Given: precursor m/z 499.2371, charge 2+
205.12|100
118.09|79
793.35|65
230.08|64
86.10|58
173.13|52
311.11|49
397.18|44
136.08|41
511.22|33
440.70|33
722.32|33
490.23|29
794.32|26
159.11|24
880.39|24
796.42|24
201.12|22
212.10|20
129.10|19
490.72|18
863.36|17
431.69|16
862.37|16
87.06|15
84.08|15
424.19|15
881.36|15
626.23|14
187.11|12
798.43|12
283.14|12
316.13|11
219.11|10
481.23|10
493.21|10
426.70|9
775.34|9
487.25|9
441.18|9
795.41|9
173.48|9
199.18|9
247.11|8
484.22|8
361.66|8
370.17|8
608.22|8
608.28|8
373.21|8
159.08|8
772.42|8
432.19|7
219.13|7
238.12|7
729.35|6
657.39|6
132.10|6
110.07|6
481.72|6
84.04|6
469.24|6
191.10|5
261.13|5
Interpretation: YM[+15.9949]LSPNASV
Probability: 99%
Modified residues: oxidation on M2
Molecular formula: C43H68N10O15S
Precursor error: +1.0 ppm
Explained intensity: 62%
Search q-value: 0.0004
Source protein: GATOR1 complex protein NPRL3 (NPRL3, Q12980)
Organism: Homo sapiens
Measured neutral mass: 996.460 Da
Residues the ladder does not order: Y1-M2
Peak assignments: [(118.09, "y1"), (205.12, "y2"), (487.25, "y5"), (311.11, "b2"), (424.19, "b3"), (511.22, "b4"), (608.28, "b5"), (722.32, "b6"), (793.35, "b7"), (880.39, "b8"), (187.11, "y2-18"), (469.24, "y5-18"), (247.11, "b2-64"), (493.21, "b4-18"), (729.35, "b7-64"), (775.34, "b7-18"), (862.37, "b8-18"), (863.36, "b8-17"), (490.23, "precursor-18^2+"), (490.72, "precursor-17^2+"), (159.08, "internal AS"), (173.13, "internal LS-28"), (201.12, "internal LS"), (212.10, "internal PN"), (261.13, "internal M[+15.9949]L"), (283.14, "internal PNA"), (370.17, "internal SPNA"), (86.10, "immonium L/I"), (87.06, "immonium N"), (136.08, "immonium Y")]
Apparently also in the isolation window: YM[+15.9949]PMSPASV, 2+, precursor 499.72. Ions: y4 373.21, b5 626.23, b7 794.32, b8 881.36

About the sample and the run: The sample originates from Homo sapiens. Experimental condition: run type: fraction series; strain: SK-N-MC expressing HLA-A*02:01; material: cells; health: Ewing sarcoma; treatment: interferon gamma; dose: 100 IU/mL; time: 24 h; extract: HLA class I peptides (bb7.2 immunoprecipitation); fraction: 7. The analysis was done without digesting the sample with a protease. Spectra were acquired by HCD fragmentation; the instrument was Orbitrap Fusion.